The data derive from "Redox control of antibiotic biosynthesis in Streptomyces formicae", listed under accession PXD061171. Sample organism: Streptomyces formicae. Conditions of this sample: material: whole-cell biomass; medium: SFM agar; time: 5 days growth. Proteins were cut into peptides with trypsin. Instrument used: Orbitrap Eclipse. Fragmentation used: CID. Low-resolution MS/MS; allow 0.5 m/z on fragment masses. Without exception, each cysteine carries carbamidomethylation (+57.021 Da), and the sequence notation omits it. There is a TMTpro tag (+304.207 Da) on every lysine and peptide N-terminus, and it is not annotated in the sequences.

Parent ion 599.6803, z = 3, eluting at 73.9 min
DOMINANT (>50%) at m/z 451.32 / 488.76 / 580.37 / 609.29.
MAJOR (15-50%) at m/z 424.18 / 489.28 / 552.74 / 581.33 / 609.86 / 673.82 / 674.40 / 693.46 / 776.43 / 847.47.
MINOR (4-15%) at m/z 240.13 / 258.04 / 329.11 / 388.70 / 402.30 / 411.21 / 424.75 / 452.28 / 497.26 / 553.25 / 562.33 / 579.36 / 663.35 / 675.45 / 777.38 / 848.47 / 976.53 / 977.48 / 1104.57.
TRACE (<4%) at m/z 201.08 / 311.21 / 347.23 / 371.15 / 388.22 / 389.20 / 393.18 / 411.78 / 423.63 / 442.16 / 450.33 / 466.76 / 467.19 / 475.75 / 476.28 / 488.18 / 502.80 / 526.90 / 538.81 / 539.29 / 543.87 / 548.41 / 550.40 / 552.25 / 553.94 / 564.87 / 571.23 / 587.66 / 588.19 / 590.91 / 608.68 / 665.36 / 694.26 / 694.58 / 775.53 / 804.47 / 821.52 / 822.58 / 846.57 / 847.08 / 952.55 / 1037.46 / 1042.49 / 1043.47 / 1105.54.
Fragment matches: 580.37 y2, 488.76 b7(2+), 451.32 y1, 609.29 b9(2+), 673.82 b10(2+), 424.18 b6(2+), 552.74 b8(2+), 847.47 b6, 776.43 b5, 693.46 y3, 581.33 y2 iso1, 976.53 b7, 388.70 b5(2+), 777.38 b5 iso1, 663.35 b4, 411.21 y4(2+), 562.33 y2-H2O, 452.28 y1 iso1, 977.48 b7 iso1, 1104.57 b8, 848.47 b6 iso1, 475.75 y5(2+), 821.52 y4, 548.41 b3, 1105.54 b8 iso1, 822.58 y4 iso1
Call: TAADIAEQLEK (99%)
Modified residues: only the fixed ones
Chemical formula: C66[13C]14H135N15[15N]4O26
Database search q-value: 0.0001
From protein: RNA helicase (KY5_5274c, A0A291QFB0)
Position in protein: 238-248
Organism: Streptomyces formicae
Observed mass: 1796.019 Da
Order not shown by the fragments: T1-A3